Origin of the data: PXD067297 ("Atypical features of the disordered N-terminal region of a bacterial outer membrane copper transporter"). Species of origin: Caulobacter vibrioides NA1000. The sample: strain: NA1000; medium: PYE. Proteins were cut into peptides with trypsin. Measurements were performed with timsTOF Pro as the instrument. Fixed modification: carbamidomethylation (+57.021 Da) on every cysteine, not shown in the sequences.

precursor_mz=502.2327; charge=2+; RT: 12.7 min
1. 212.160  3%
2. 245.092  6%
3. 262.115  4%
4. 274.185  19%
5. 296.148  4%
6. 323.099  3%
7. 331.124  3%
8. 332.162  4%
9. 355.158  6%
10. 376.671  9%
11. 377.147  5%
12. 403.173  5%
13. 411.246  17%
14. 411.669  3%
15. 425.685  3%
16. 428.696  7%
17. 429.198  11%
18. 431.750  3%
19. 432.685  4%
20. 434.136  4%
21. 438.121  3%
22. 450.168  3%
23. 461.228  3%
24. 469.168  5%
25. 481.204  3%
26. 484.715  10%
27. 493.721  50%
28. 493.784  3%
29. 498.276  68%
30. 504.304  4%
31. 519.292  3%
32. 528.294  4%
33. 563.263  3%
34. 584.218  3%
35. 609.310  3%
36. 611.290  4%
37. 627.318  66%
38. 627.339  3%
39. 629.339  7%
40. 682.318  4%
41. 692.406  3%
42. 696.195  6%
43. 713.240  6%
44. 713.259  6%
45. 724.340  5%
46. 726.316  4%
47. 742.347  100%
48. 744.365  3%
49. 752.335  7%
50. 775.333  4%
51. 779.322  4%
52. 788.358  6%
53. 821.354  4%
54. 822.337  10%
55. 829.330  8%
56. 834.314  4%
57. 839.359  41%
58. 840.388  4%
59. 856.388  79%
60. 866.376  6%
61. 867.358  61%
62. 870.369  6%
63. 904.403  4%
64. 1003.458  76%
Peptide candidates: {"FNDESHVR": 0.99}
Error: -1.1 ppm
Intensity explained: 67%
Cleavages seen: 6 of 7
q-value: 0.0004
Species: Caulobacter vibrioides
Peptide ends: one end was not made by the enzyme
Stretches of unproven order: V7-R8
Ion assignments:
y2+	274.185
y3+	411.246
y4+	498.276
y5+	627.318
y6+	742.347
y7+	856.388
y7++	428.696
b2+	262.115
b3+	377.147
y5-H2O+	609.310
y6-H2O+	724.340
y7-NH3+	839.359
b2-NH3+	245.092
b6-NH3+	713.259
p-NH3++	493.721
p+	1003.458
int. DESH	469.168